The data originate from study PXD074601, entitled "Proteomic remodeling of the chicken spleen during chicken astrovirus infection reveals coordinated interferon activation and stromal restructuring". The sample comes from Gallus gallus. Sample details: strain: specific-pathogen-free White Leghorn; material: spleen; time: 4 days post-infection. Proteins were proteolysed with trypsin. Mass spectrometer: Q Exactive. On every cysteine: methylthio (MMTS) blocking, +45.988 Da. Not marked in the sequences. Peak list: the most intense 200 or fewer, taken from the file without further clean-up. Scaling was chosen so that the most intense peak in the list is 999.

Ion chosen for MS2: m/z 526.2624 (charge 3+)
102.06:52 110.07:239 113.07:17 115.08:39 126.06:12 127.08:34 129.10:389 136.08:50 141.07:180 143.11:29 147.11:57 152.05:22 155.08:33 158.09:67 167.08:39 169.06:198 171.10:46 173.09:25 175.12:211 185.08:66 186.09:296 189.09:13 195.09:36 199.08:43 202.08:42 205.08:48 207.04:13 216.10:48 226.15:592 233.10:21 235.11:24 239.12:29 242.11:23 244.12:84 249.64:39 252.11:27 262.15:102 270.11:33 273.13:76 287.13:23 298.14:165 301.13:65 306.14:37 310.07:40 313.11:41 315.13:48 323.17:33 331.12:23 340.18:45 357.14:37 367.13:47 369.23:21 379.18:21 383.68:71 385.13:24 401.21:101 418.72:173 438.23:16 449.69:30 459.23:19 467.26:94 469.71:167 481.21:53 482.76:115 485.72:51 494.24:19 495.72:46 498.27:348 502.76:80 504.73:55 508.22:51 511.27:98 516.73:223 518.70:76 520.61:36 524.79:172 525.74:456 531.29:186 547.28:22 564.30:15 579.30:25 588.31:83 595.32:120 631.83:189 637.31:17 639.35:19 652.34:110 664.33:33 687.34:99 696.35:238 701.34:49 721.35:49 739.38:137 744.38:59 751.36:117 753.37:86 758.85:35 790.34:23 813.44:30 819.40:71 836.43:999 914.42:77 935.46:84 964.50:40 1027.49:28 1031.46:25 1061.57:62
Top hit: ANESNPKPSGPPPER (0.99)
Chemical formula: C66H105N21O24; Calculated monoisotopic mass: 1575.7641 Da; Precursor error: +0.8 ppm; Intensity explained: 43%; Cleavages seen: 13 of 14; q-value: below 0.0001
Peak assignments: 175.12 is y1 +R, 401.21 is y3 +PE, 498.27 is y4 +P, 249.64 is y4++, 595.32 is y5 +P, 652.34 is y6 +G, 739.38 is y7 +S, 836.43 is y8 +P, 418.72 is y8++, 1061.57 is y10 +PK, 531.29 is y10++, 588.31 is y11++ +N, 631.83 is y12++ +S, 696.35 is y13++ +E, 753.37 is y14++ +N, 186.09 is b2 +AN, 315.13 is b3 +E, 637.31 is b13++, 819.40 is y8-NH3, 687.34 is y13-H2O++, 169.06 is b2-NH3, 385.13 is b4-NH3, 158.09 is a2, 155.08 is int GP, 202.08 is int SN, 242.11 is int PSG, 313.11 is int NES-H2O, 331.12 is int NES, 467.26 is int PKPSG, 102.06 is immonium E